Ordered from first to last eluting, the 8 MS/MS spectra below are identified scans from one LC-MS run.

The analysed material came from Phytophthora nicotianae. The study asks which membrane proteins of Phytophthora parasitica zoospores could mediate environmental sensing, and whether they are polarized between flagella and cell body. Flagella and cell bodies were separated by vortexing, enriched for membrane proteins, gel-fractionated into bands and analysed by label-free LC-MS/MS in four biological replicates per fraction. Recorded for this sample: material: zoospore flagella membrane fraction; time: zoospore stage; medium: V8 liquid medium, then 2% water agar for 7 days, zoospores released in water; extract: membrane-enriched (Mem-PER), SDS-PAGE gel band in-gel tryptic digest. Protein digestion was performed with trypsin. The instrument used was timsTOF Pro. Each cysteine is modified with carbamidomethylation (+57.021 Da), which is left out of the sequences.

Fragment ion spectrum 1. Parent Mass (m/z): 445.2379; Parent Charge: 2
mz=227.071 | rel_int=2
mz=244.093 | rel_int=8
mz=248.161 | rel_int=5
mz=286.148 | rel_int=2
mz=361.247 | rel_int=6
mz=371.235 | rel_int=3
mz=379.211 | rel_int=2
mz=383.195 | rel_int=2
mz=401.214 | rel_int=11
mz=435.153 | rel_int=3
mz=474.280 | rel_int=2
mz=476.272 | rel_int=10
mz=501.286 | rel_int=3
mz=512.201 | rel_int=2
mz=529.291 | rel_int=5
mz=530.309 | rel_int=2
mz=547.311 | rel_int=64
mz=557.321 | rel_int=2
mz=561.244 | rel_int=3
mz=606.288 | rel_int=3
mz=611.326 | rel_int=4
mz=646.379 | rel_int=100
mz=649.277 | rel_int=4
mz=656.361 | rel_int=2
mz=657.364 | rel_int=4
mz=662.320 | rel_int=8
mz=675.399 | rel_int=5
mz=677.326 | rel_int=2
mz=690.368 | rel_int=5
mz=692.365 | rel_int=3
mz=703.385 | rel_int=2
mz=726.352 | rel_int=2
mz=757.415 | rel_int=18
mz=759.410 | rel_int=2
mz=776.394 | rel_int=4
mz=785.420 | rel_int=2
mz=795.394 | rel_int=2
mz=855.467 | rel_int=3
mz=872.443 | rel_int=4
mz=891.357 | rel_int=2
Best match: DQVADITK (confidence 0.99)
Matched intensity: 68% | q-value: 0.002
Peaks accounted for:
mz=227.071 | rel_int=2 | ann=n/a
mz=244.093 | rel_int=8 | ann=b2
mz=248.161 | rel_int=5 | ann=y2
mz=286.148 | rel_int=2 | ann=n/a
mz=361.247 | rel_int=6 | ann=y3
mz=371.235 | rel_int=3 | ann=n/a
mz=379.211 | rel_int=2 | ann=y7-NH3++
mz=383.195 | rel_int=2 | ann=n/a
mz=401.214 | rel_int=11 | ann=n/a
mz=435.153 | rel_int=3 | ann=n/a
mz=474.280 | rel_int=2 | ann=n/a
mz=476.272 | rel_int=10 | ann=y4
mz=501.286 | rel_int=3 | ann=n/a
mz=512.201 | rel_int=2 | ann=b5-NH3
mz=529.291 | rel_int=5 | ann=n/a
mz=530.309 | rel_int=2 | ann=n/a
mz=547.311 | rel_int=64 | ann=y5
mz=557.321 | rel_int=2 | ann=n/a
mz=561.244 | rel_int=3 | ann=n/a
mz=606.288 | rel_int=3 | ann=n/a
mz=611.326 | rel_int=4 | ann=n/a
mz=646.379 | rel_int=100 | ann=y6
mz=649.277 | rel_int=4 | ann=n/a
mz=656.361 | rel_int=2 | ann=n/a
mz=657.364 | rel_int=4 | ann=n/a
mz=662.320 | rel_int=8 | ann=n/a
mz=675.399 | rel_int=5 | ann=n/a
mz=677.326 | rel_int=2 | ann=n/a
mz=690.368 | rel_int=5 | ann=n/a
mz=692.365 | rel_int=3 | ann=n/a
mz=703.385 | rel_int=2 | ann=n/a
mz=726.352 | rel_int=2 | ann=n/a
mz=757.415 | rel_int=18 | ann=y7-NH3
mz=759.410 | rel_int=2 | ann=n/a
mz=776.394 | rel_int=4 | ann=n/a
mz=785.420 | rel_int=2 | ann=n/a
mz=795.394 | rel_int=2 | ann=n/a
mz=855.467 | rel_int=3 | ann=n/a
mz=872.443 | rel_int=4 | ann=n/a
mz=891.357 | rel_int=2 | ann=n/a

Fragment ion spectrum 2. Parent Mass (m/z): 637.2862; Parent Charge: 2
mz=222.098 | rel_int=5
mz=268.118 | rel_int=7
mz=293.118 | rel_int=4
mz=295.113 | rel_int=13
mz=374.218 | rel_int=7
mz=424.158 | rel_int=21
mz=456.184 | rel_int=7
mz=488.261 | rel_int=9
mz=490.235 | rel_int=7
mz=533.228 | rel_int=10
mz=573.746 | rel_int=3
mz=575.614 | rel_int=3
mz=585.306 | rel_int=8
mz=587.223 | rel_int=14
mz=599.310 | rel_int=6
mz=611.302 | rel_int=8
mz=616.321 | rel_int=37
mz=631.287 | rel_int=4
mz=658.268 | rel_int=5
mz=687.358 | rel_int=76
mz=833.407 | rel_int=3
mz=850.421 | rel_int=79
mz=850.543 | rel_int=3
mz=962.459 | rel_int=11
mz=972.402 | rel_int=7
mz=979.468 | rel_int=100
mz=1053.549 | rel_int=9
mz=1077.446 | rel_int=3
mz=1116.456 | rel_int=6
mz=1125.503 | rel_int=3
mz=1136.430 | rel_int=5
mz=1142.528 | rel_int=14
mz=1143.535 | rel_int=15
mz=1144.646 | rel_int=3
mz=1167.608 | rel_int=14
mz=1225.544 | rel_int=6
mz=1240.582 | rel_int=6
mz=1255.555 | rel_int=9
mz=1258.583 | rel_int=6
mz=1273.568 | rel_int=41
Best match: MYEYAQNAAGR (confidence 0.99)
Matched intensity: 74% | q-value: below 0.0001
Peaks accounted for:
mz=222.098 | rel_int=5 | ann=n/a
mz=268.118 | rel_int=7 | ann=n/a
mz=293.118 | rel_int=4 | ann=n/a
mz=295.113 | rel_int=13 | ann=b2
mz=374.218 | rel_int=7 | ann=y4
mz=424.158 | rel_int=21 | ann=b3
mz=456.184 | rel_int=7 | ann=n/a
mz=488.261 | rel_int=9 | ann=y5
mz=490.235 | rel_int=7 | ann=y9++
mz=533.228 | rel_int=10 | ann=n/a
mz=573.746 | rel_int=3 | ann=n/a
mz=575.614 | rel_int=3 | ann=n/a
mz=585.306 | rel_int=8 | ann=n/a
mz=587.223 | rel_int=14 | ann=b4
mz=599.310 | rel_int=6 | ann=n/a
mz=611.302 | rel_int=8 | ann=n/a
mz=616.321 | rel_int=37 | ann=y6
mz=631.287 | rel_int=4 | ann=n/a
mz=658.268 | rel_int=5 | ann=n/a
mz=687.358 | rel_int=76 | ann=y7
mz=833.407 | rel_int=3 | ann=y8-NH3
mz=850.421 | rel_int=79 | ann=y8
mz=850.543 | rel_int=3 | ann=n/a
mz=962.459 | rel_int=11 | ann=n/a
mz=972.402 | rel_int=7 | ann=n/a
mz=979.468 | rel_int=100 | ann=y9
mz=1053.549 | rel_int=9 | ann=n/a
mz=1077.446 | rel_int=3 | ann=n/a
mz=1116.456 | rel_int=6 | ann=n/a
mz=1125.503 | rel_int=3 | ann=y10-NH3
mz=1136.430 | rel_int=5 | ann=n/a
mz=1142.528 | rel_int=14 | ann=y10
mz=1143.535 | rel_int=15 | ann=y10 M+1
mz=1144.646 | rel_int=3 | ann=n/a
mz=1167.608 | rel_int=14 | ann=n/a
mz=1225.544 | rel_int=6 | ann=n/a
mz=1240.582 | rel_int=6 | ann=n/a
mz=1255.555 | rel_int=9 | ann=n/a
mz=1258.583 | rel_int=6 | ann=n/a
mz=1273.568 | rel_int=41 | ann=precursor

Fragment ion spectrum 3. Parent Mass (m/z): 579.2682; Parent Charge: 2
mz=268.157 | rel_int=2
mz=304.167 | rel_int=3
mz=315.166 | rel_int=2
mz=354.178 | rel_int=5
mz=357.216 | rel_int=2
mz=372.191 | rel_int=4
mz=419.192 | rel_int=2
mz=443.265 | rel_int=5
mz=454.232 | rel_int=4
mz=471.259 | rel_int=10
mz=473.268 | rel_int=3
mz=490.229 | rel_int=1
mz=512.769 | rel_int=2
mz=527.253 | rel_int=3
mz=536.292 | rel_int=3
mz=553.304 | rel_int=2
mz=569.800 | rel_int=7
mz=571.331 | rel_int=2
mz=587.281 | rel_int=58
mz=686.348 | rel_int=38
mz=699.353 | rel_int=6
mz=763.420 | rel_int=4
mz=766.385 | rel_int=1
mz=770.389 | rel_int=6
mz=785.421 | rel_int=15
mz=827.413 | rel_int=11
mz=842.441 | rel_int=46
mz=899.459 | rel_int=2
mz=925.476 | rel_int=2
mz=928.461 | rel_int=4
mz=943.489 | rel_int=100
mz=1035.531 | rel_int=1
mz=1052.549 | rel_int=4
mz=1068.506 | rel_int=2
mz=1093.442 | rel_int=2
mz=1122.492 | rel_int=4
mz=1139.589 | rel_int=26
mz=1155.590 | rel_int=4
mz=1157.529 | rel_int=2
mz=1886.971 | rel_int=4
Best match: DNTGAYM(+15.99)TLR (confidence 0.90)
Matched intensity: 8% | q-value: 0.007
Peaks accounted for:
mz=268.157 | rel_int=2 | ann=n/a
mz=304.167 | rel_int=3 | ann=n/a
mz=315.166 | rel_int=2 | ann=n/a
mz=354.178 | rel_int=5 | ann=n/a
mz=357.216 | rel_int=2 | ann=n/a
mz=372.191 | rel_int=4 | ann=n/a
mz=419.192 | rel_int=2 | ann=n/a
mz=443.265 | rel_int=5 | ann=n/a
mz=454.232 | rel_int=4 | ann=n/a
mz=471.259 | rel_int=10 | ann=n/a
mz=473.268 | rel_int=3 | ann=n/a
mz=490.229 | rel_int=1 | ann=n/a
mz=512.769 | rel_int=2 | ann=n/a
mz=527.253 | rel_int=3 | ann=n/a
mz=536.292 | rel_int=3 | ann=y4
mz=553.304 | rel_int=2 | ann=n/a
mz=569.800 | rel_int=7 | ann=n/a
mz=571.331 | rel_int=2 | ann=n/a
mz=587.281 | rel_int=58 | ann=n/a
mz=686.348 | rel_int=38 | ann=n/a
mz=699.353 | rel_int=6 | ann=y5
mz=763.420 | rel_int=4 | ann=n/a
mz=766.385 | rel_int=1 | ann=n/a
mz=770.389 | rel_int=6 | ann=y6
mz=785.421 | rel_int=15 | ann=n/a
mz=827.413 | rel_int=11 | ann=y7
mz=842.441 | rel_int=46 | ann=n/a
mz=899.459 | rel_int=2 | ann=n/a
mz=925.476 | rel_int=2 | ann=n/a
mz=928.461 | rel_int=4 | ann=y8
mz=943.489 | rel_int=100 | ann=n/a
mz=1035.531 | rel_int=1 | ann=n/a
mz=1052.549 | rel_int=4 | ann=n/a
mz=1068.506 | rel_int=2 | ann=n/a
mz=1093.442 | rel_int=2 | ann=n/a
mz=1122.492 | rel_int=4 | ann=n/a
mz=1139.589 | rel_int=26 | ann=n/a
mz=1155.590 | rel_int=4 | ann=n/a
mz=1157.529 | rel_int=2 | ann=precursor
mz=1886.971 | rel_int=4 | ann=n/a
Further peaks fit a co-eluting peptide: NVTGVVPADER [z=2] - b3 315.166, b4 372.191, y3 419.192, b5 471.259, y4 490.229, y5 587.281, y6 686.348, y7 785.421, y8 842.441, y9 943.489

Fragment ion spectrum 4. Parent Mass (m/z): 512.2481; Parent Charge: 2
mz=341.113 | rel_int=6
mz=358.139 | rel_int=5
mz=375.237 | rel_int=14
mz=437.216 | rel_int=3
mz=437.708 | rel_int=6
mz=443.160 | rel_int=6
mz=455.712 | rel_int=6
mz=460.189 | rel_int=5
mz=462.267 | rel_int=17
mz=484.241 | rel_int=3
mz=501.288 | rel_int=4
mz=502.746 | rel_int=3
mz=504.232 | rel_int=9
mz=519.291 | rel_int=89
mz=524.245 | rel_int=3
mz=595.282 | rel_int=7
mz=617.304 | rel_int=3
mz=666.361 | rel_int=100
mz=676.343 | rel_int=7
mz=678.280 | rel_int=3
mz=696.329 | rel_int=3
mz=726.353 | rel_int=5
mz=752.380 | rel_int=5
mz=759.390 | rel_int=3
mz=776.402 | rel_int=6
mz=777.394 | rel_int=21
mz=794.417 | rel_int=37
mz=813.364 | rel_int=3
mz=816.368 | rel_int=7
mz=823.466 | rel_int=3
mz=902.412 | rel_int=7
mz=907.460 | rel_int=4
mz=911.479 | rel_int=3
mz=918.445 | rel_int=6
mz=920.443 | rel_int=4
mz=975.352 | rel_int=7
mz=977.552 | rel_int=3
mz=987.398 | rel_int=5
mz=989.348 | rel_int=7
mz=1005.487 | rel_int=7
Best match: DNQFGSISR (confidence 0.99)
Matched intensity: 67% | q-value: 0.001
Peaks accounted for:
mz=341.113 | rel_int=6 | ann=b3-NH3
mz=358.139 | rel_int=5 | ann=b3
mz=375.237 | rel_int=14 | ann=y3
mz=437.216 | rel_int=3 | ann=n/a
mz=437.708 | rel_int=6 | ann=n/a
mz=443.160 | rel_int=6 | ann=n/a
mz=455.712 | rel_int=6 | ann=n/a
mz=460.189 | rel_int=5 | ann=n/a
mz=462.267 | rel_int=17 | ann=y4
mz=484.241 | rel_int=3 | ann=n/a
mz=501.288 | rel_int=4 | ann=y5-H2O
mz=502.746 | rel_int=3 | ann=n/a
mz=504.232 | rel_int=9 | ann=n/a
mz=519.291 | rel_int=89 | ann=y5
mz=524.245 | rel_int=3 | ann=n/a
mz=595.282 | rel_int=7 | ann=n/a
mz=617.304 | rel_int=3 | ann=n/a
mz=666.361 | rel_int=100 | ann=y6
mz=676.343 | rel_int=7 | ann=n/a
mz=678.280 | rel_int=3 | ann=n/a
mz=696.329 | rel_int=3 | ann=n/a
mz=726.353 | rel_int=5 | ann=n/a
mz=752.380 | rel_int=5 | ann=n/a
mz=759.390 | rel_int=3 | ann=n/a
mz=776.402 | rel_int=6 | ann=y7-H2O
mz=777.394 | rel_int=21 | ann=y7-NH3
mz=794.417 | rel_int=37 | ann=y7
mz=813.364 | rel_int=3 | ann=n/a
mz=816.368 | rel_int=7 | ann=n/a
mz=823.466 | rel_int=3 | ann=n/a
mz=902.412 | rel_int=7 | ann=n/a
mz=907.460 | rel_int=4 | ann=n/a
mz=911.479 | rel_int=3 | ann=n/a
mz=918.445 | rel_int=6 | ann=n/a
mz=920.443 | rel_int=4 | ann=n/a
mz=975.352 | rel_int=7 | ann=n/a
mz=977.552 | rel_int=3 | ann=n/a
mz=987.398 | rel_int=5 | ann=n/a
mz=989.348 | rel_int=7 | ann=n/a
mz=1005.487 | rel_int=7 | ann=n/a

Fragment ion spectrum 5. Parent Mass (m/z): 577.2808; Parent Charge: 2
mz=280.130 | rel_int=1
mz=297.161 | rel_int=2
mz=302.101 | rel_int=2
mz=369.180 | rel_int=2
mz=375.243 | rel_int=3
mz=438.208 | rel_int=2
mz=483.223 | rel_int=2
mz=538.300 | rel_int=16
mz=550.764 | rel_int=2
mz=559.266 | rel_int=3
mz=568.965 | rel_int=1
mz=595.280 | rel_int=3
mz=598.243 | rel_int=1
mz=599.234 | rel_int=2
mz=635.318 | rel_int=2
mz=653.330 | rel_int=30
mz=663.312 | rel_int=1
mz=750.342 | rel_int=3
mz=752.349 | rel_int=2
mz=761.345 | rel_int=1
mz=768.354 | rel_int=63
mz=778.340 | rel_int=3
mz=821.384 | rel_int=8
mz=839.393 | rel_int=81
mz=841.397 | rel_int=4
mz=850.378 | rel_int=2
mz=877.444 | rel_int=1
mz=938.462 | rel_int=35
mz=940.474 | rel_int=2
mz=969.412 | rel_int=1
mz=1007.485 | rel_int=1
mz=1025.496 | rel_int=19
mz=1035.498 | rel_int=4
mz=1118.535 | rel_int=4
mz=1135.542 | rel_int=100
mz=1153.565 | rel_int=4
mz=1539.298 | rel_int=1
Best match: QSVADDYSLR (confidence 0.99)
Matched intensity: 65% | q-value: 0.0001
Peaks accounted for:
mz=280.130 | rel_int=1 | ann=n/a
mz=297.161 | rel_int=2 | ann=b3-H2O
mz=302.101 | rel_int=2 | ann=internal ADD
mz=369.180 | rel_int=2 | ann=b4-NH3
mz=375.243 | rel_int=3 | ann=n/a
mz=438.208 | rel_int=2 | ann=n/a
mz=483.223 | rel_int=2 | ann=b5-H2O
mz=538.300 | rel_int=16 | ann=y4
mz=550.764 | rel_int=2 | ann=n/a
mz=559.266 | rel_int=3 | ann=n/a
mz=568.965 | rel_int=1 | ann=n/a
mz=595.280 | rel_int=3 | ann=n/a
mz=598.243 | rel_int=1 | ann=b6-H2O
mz=599.234 | rel_int=2 | ann=b6-NH3
mz=635.318 | rel_int=2 | ann=y5-H2O
mz=653.330 | rel_int=30 | ann=y5
mz=663.312 | rel_int=1 | ann=n/a
mz=750.342 | rel_int=3 | ann=y6-H2O
mz=752.349 | rel_int=2 | ann=n/a
mz=761.345 | rel_int=1 | ann=n/a
mz=768.354 | rel_int=63 | ann=y6
mz=778.340 | rel_int=3 | ann=n/a
mz=821.384 | rel_int=8 | ann=y7-H2O
mz=839.393 | rel_int=81 | ann=y7
mz=841.397 | rel_int=4 | ann=n/a
mz=850.378 | rel_int=2 | ann=n/a
mz=877.444 | rel_int=1 | ann=n/a
mz=938.462 | rel_int=35 | ann=y8
mz=940.474 | rel_int=2 | ann=n/a
mz=969.412 | rel_int=1 | ann=n/a
mz=1007.485 | rel_int=1 | ann=y9-H2O
mz=1025.496 | rel_int=19 | ann=y9
mz=1035.498 | rel_int=4 | ann=n/a
mz=1118.535 | rel_int=4 | ann=n/a
mz=1135.542 | rel_int=100 | ann=n/a
mz=1153.565 | rel_int=4 | ann=n/a
mz=1539.298 | rel_int=1 | ann=n/a

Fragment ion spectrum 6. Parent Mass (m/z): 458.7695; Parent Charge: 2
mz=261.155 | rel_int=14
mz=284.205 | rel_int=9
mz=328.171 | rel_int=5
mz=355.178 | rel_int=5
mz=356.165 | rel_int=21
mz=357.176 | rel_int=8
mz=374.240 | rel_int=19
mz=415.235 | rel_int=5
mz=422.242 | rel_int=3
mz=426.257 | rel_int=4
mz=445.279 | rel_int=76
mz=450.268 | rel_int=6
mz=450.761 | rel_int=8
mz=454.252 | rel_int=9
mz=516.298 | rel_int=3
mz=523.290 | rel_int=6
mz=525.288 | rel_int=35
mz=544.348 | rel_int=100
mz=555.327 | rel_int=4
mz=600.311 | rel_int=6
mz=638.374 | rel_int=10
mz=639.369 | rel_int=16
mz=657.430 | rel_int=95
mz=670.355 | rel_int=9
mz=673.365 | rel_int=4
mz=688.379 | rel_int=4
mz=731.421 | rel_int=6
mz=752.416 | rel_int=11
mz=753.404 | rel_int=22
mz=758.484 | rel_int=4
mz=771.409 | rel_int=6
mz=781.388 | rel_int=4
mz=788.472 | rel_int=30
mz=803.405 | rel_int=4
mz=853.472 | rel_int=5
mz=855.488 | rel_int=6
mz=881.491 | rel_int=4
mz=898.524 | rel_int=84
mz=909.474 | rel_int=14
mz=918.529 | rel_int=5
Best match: QMIVAINK (confidence 0.99)
Matched intensity: 66% | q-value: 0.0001
Peaks accounted for:
mz=261.155 | rel_int=14 | ann=y2
mz=284.205 | rel_int=9 | ann=n/a
mz=328.171 | rel_int=5 | ann=n/a
mz=355.178 | rel_int=5 | ann=b3-H2O
mz=356.165 | rel_int=21 | ann=b3-NH3
mz=357.176 | rel_int=8 | ann=n/a
mz=374.240 | rel_int=19 | ann=y3
mz=415.235 | rel_int=5 | ann=internal MIVA
mz=422.242 | rel_int=3 | ann=n/a
mz=426.257 | rel_int=4 | ann=n/a
mz=445.279 | rel_int=76 | ann=y4
mz=450.268 | rel_int=6 | ann=n/a
mz=450.761 | rel_int=8 | ann=n/a
mz=454.252 | rel_int=9 | ann=b4-H2O
mz=516.298 | rel_int=3 | ann=n/a
mz=523.290 | rel_int=6 | ann=n/a
mz=525.288 | rel_int=35 | ann=b5-H2O
mz=544.348 | rel_int=100 | ann=y5
mz=555.327 | rel_int=4 | ann=n/a
mz=600.311 | rel_int=6 | ann=n/a
mz=638.374 | rel_int=10 | ann=b6-H2O
mz=639.369 | rel_int=16 | ann=n/a
mz=657.430 | rel_int=95 | ann=y6
mz=670.355 | rel_int=9 | ann=n/a
mz=673.365 | rel_int=4 | ann=n/a
mz=688.379 | rel_int=4 | ann=n/a
mz=731.421 | rel_int=6 | ann=n/a
mz=752.416 | rel_int=11 | ann=b7-H2O
mz=753.404 | rel_int=22 | ann=b7-NH3
mz=758.484 | rel_int=4 | ann=n/a
mz=771.409 | rel_int=6 | ann=n/a
mz=781.388 | rel_int=4 | ann=n/a
mz=788.472 | rel_int=30 | ann=y7
mz=803.405 | rel_int=4 | ann=n/a
mz=853.472 | rel_int=5 | ann=n/a
mz=855.488 | rel_int=6 | ann=n/a
mz=881.491 | rel_int=4 | ann=n/a
mz=898.524 | rel_int=84 | ann=n/a
mz=909.474 | rel_int=14 | ann=n/a
mz=918.529 | rel_int=5 | ann=n/a
Further peaks fit a co-eluting peptide: M(+15.99)TFTFGAK [z=2] - y4 422.242, y5 523.290, y6 670.355, y7 771.409

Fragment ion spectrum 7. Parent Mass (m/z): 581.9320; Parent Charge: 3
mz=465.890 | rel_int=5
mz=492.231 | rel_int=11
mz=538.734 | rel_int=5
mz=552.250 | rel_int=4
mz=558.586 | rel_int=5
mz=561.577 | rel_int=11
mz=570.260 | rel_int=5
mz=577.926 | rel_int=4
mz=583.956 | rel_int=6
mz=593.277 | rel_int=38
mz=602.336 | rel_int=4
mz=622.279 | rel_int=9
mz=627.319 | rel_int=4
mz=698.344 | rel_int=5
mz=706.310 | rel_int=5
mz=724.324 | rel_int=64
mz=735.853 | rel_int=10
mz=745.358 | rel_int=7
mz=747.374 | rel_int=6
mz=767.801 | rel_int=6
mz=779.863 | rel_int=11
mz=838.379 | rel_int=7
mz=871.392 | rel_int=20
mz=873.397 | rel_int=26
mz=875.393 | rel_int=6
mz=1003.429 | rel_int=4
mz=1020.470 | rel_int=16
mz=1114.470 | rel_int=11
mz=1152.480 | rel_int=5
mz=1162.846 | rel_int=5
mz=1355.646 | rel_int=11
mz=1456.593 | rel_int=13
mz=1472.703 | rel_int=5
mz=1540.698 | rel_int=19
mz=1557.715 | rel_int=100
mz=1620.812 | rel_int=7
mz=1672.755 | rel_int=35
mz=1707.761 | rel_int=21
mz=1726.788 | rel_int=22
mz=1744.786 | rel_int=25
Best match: ADSDLKNEFMTESEK (confidence 0.99)
Matched intensity: 63% | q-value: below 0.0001
Peaks accounted for:
mz=465.890 | rel_int=5 | ann=n/a
mz=492.231 | rel_int=11 | ann=y4
mz=538.734 | rel_int=5 | ann=n/a
mz=552.250 | rel_int=4 | ann=n/a
mz=558.586 | rel_int=5 | ann=n/a
mz=561.577 | rel_int=11 | ann=n/a
mz=570.260 | rel_int=5 | ann=n/a
mz=577.926 | rel_int=4 | ann=n/a
mz=583.956 | rel_int=6 | ann=n/a
mz=593.277 | rel_int=38 | ann=y5
mz=602.336 | rel_int=4 | ann=n/a
mz=622.279 | rel_int=9 | ann=n/a
mz=627.319 | rel_int=4 | ann=n/a
mz=698.344 | rel_int=5 | ann=n/a
mz=706.310 | rel_int=5 | ann=y6-H2O
mz=724.324 | rel_int=64 | ann=y6
mz=735.853 | rel_int=10 | ann=y12++
mz=745.358 | rel_int=7 | ann=n/a
mz=747.374 | rel_int=6 | ann=n/a
mz=767.801 | rel_int=6 | ann=n/a
mz=779.863 | rel_int=11 | ann=n/a
mz=838.379 | rel_int=7 | ann=n/a
mz=871.392 | rel_int=20 | ann=y7
mz=873.397 | rel_int=26 | ann=b8
mz=875.393 | rel_int=6 | ann=n/a
mz=1003.429 | rel_int=4 | ann=b9-NH3
mz=1020.470 | rel_int=16 | ann=b9
mz=1114.470 | rel_int=11 | ann=y9
mz=1152.480 | rel_int=5 | ann=n/a
mz=1162.846 | rel_int=5 | ann=n/a
mz=1355.646 | rel_int=11 | ann=y11
mz=1456.593 | rel_int=13 | ann=n/a
mz=1472.703 | rel_int=5 | ann=n/a
mz=1540.698 | rel_int=19 | ann=y13-NH3
mz=1557.715 | rel_int=100 | ann=y13
mz=1620.812 | rel_int=7 | ann=n/a
mz=1672.755 | rel_int=35 | ann=y14
mz=1707.761 | rel_int=21 | ann=n/a
mz=1726.788 | rel_int=22 | ann=n/a
mz=1744.786 | rel_int=25 | ann=n/a

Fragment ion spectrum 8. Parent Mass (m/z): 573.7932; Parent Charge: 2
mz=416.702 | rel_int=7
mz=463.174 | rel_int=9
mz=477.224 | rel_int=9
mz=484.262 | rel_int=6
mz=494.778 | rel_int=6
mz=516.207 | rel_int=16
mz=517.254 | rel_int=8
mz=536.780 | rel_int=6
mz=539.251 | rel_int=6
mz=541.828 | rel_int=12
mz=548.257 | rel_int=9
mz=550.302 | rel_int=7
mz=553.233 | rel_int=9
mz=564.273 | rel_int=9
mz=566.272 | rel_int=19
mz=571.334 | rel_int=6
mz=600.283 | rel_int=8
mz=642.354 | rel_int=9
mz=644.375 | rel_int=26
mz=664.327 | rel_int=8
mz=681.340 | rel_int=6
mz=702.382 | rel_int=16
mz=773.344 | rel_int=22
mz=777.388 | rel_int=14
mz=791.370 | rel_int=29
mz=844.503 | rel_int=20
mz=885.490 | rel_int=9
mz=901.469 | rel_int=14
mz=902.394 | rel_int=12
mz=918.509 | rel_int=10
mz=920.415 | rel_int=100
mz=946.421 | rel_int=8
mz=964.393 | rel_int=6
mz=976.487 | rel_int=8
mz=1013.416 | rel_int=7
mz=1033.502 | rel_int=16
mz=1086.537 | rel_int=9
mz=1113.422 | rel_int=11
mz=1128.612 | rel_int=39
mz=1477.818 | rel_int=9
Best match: LLEQWGGTDK (confidence 0.90)
Matched intensity: 29% | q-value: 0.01
Peaks accounted for:
mz=416.702 | rel_int=7 | ann=n/a
mz=463.174 | rel_int=9 | ann=n/a
mz=477.224 | rel_int=9 | ann=n/a
mz=484.262 | rel_int=6 | ann=n/a
mz=494.778 | rel_int=6 | ann=n/a
mz=516.207 | rel_int=16 | ann=n/a
mz=517.254 | rel_int=8 | ann=y9++
mz=536.780 | rel_int=6 | ann=n/a
mz=539.251 | rel_int=6 | ann=n/a
mz=541.828 | rel_int=12 | ann=n/a
mz=548.257 | rel_int=9 | ann=n/a
mz=550.302 | rel_int=7 | ann=n/a
mz=553.233 | rel_int=9 | ann=n/a
mz=564.273 | rel_int=9 | ann=n/a
mz=566.272 | rel_int=19 | ann=n/a
mz=571.334 | rel_int=6 | ann=n/a
mz=600.283 | rel_int=8 | ann=n/a
mz=642.354 | rel_int=9 | ann=n/a
mz=644.375 | rel_int=26 | ann=n/a
mz=664.327 | rel_int=8 | ann=n/a
mz=681.340 | rel_int=6 | ann=n/a
mz=702.382 | rel_int=16 | ann=n/a
mz=773.344 | rel_int=22 | ann=n/a
mz=777.388 | rel_int=14 | ann=n/a
mz=791.370 | rel_int=29 | ann=y7
mz=844.503 | rel_int=20 | ann=n/a
mz=885.490 | rel_int=9 | ann=n/a
mz=901.469 | rel_int=14 | ann=n/a
mz=902.394 | rel_int=12 | ann=y8-H2O
mz=918.509 | rel_int=10 | ann=n/a
mz=920.415 | rel_int=100 | ann=y8
mz=946.421 | rel_int=8 | ann=n/a
mz=964.393 | rel_int=6 | ann=n/a
mz=976.487 | rel_int=8 | ann=n/a
mz=1013.416 | rel_int=7 | ann=n/a
mz=1033.502 | rel_int=16 | ann=y9
mz=1086.537 | rel_int=9 | ann=n/a
mz=1113.422 | rel_int=11 | ann=n/a
mz=1128.612 | rel_int=39 | ann=n/a
mz=1477.818 | rel_int=9 | ann=n/a